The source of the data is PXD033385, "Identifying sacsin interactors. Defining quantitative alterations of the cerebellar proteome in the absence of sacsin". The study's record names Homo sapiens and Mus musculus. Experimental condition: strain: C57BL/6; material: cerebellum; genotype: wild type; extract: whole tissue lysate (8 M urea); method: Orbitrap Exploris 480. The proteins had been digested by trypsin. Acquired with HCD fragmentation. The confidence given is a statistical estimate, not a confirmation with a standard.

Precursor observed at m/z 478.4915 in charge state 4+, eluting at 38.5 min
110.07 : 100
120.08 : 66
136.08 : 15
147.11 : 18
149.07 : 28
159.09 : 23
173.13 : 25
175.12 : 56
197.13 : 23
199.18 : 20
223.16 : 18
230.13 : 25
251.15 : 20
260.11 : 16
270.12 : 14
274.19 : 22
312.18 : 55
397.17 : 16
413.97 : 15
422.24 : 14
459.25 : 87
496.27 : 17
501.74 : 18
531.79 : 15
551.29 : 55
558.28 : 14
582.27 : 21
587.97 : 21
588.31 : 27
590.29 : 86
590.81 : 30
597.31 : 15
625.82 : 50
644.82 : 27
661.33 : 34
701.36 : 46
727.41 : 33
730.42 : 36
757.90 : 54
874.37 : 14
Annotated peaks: 175.12 is y1 +R; 312.18 is y2 +H; 459.25 is y3 +F; 230.13 is y3++; 590.29 is y4 +M; 661.33 is y5 +A; 644.82 is y11++; 701.36 is y12++ +I; 757.90 is y13++ +L; 551.29 is y14+++ +H; 260.11 is b2 +MQ; 397.17 is b3 +H; 625.82 is b11++; 223.16 is internal HL-CO; 251.15 is internal HL; 110.07 is imm. H; 120.08 is imm. F
Peptide candidates:
#1 MQHLIAREAEAAMFHR (99%)
Modified residues: none
Precursor mass error: -1.8 ppm
Neutral mass: 1909.937 Da